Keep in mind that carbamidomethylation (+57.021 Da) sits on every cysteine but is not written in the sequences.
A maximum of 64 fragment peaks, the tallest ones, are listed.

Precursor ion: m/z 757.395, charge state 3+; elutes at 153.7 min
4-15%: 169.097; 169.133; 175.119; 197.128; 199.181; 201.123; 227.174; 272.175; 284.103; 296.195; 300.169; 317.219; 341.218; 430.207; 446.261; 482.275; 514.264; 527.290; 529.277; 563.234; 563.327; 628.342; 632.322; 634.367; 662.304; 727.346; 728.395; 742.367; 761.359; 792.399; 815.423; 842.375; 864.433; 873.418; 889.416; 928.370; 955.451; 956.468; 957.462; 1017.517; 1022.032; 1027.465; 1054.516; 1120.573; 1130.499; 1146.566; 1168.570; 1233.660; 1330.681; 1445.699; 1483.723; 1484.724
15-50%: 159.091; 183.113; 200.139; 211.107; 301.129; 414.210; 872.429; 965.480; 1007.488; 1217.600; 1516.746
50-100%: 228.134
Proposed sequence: LNIWNIADIAEKQEADEGLK
Conf.: very high, 99%
Formula: C100H160N26O34 | Theoretical neutral mass: 2269.1590 Da | Backbone bonds with an ion: 15 of 19 | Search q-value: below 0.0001 | Source protein: WD repeat-containing protein 7 (Wdr7, Q920I9) | Protein's organism: Mus musculus | Observed mass: 2269.163 Da
Peak labels: b2 at 228.134; a2 at 200.139; y11 at 1217.600; b2-NH3 at 211.107; y17++ at 965.480; int. NIW at 414.210; y16++ at 872.429; y14 at 1516.746; int. WN at 301.129; immonium W at 159.091; y4 at 446.261; b3 at 341.218; y10 at 1146.566; y3 at 317.219; y8 at 889.416; y9 at 1017.517; y7 at 761.359; y12 at 1330.681; y15++ at 815.423; y13 at 1445.699; b4 at 527.290; y17-H2O++ at 956.468; y6 at 632.322; int. IW-CO at 272.175; y18++ at 1022.032; int. IW at 300.169

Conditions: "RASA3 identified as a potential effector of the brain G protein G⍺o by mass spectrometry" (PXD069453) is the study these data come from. The sample is from Mus musculus. Experimental condition: material: whole brain lysate immunoprecipitate; treatment: anti-Gαo IP, GDP; dose: 100 µM nucleotide; extract: gel plug in-gel tryptic digest. The sample was digested using trypsin. Mass spectrometer: Q Exactive Plus.